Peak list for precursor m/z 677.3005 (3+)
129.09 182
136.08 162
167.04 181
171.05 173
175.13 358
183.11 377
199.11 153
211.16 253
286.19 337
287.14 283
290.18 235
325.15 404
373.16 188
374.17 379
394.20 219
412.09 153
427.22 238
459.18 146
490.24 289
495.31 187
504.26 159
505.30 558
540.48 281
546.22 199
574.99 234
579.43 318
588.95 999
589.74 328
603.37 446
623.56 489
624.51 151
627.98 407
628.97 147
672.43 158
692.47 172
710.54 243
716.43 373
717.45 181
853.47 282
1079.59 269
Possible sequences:
  [Ammonia-loss]-QVNSTSSPS[Phospho]PEHLLAEDR (confidence 0.95)
Modifications: ammonia loss on the N-terminus and phosphorylation on S9 | Theoretical neutral mass: 2028.8790 Da | Error: +0.3 ppm | Protein match: Uracil phosphoribosyltransferase homolog (Uprt, B1AVZ0) | Position in protein: 17-34 | Taxon: Mus musculus
Peak assignments:
175.13	y1
290.18	y2
490.24	y4
603.37	y5
716.43	y6
853.47	y7
1079.59	y9
672.43	y11++
211.16	b2
325.15	b3
412.09	b4
588.95	b11++
574.99	y10-H3PO4++
710.54	y13-H3PO4++
394.20	b4-H2O
495.31	b5-H2O
183.11	a2
427.22	b9-H3PO4++ or y7++
540.48	y9++ or b11-H3PO4++
623.56	y11-H3PO4++ or y10++
717.45	y6 isotope

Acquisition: The origin of the sample is Mus musculus. Note that the instrument was Orbitrap Fusion Lumos. Expect fragment mass errors of up to 0.5 m/z.